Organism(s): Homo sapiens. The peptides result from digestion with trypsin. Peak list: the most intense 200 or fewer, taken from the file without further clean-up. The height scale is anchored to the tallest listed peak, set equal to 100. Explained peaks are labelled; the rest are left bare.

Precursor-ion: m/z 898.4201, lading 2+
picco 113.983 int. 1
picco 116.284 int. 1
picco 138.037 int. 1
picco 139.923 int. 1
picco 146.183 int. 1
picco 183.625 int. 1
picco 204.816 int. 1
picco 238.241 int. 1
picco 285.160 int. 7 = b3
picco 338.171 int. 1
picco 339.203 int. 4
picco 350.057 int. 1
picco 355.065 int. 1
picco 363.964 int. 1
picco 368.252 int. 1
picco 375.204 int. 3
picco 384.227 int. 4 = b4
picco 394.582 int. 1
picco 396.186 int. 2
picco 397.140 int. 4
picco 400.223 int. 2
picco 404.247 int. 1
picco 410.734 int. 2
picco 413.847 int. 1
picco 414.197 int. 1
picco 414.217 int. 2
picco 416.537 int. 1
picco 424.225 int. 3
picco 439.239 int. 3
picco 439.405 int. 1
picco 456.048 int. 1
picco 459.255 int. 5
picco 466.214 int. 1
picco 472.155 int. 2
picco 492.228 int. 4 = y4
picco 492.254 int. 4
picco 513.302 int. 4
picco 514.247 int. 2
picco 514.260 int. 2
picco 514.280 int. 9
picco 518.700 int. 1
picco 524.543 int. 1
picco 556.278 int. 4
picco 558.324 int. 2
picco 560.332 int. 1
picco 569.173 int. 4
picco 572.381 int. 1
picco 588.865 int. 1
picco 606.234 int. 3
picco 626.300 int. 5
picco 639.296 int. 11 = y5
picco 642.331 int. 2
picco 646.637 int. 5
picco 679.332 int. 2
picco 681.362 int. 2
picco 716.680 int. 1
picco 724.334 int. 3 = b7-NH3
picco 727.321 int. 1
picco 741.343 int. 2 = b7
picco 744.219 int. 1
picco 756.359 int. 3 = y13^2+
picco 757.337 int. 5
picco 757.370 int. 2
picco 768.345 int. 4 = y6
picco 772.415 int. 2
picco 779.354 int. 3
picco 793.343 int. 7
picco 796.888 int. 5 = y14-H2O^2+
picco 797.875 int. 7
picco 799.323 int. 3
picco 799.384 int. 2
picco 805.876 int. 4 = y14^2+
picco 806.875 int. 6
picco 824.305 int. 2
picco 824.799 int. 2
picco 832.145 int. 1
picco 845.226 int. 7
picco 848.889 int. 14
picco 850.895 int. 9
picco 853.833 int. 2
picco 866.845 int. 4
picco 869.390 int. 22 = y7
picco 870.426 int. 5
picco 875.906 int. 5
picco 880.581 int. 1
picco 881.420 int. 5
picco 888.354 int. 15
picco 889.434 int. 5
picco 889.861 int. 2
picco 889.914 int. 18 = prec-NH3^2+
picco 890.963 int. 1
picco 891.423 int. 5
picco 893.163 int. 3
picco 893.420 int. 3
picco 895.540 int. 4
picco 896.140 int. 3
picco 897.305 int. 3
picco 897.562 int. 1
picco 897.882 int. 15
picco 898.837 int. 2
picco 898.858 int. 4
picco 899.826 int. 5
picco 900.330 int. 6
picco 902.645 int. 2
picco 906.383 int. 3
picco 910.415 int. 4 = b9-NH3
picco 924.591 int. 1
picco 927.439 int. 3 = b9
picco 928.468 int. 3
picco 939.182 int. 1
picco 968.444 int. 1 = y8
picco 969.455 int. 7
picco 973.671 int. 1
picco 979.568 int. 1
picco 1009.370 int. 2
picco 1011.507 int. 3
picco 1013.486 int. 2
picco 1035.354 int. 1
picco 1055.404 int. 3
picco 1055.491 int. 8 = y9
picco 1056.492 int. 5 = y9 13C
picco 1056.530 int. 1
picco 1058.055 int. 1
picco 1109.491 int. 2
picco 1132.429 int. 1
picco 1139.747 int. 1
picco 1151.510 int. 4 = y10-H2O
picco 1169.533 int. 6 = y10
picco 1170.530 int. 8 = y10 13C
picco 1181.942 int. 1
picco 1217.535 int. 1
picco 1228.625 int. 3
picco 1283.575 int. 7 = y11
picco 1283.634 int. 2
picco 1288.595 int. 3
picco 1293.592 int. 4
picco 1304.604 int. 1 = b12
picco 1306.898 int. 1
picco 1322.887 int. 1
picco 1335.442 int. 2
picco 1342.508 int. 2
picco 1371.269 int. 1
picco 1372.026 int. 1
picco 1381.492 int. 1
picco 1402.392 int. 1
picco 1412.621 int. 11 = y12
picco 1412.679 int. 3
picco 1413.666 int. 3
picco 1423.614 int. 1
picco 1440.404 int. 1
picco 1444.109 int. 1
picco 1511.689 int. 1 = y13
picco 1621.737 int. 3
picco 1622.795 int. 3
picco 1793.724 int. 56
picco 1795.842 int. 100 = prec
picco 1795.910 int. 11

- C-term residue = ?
  Lysine (K)

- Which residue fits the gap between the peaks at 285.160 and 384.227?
  The separation is 99.067, consistent with valine (V) at residue mass 99.068.

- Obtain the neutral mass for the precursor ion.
  Subtract 1.00728 from the m/z and multiply the result by 2: 1794.826 Da.

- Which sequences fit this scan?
  GQVVENNSVTEFSEEK [very high]

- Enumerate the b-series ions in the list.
  b3, b4, b7, b9 and b12.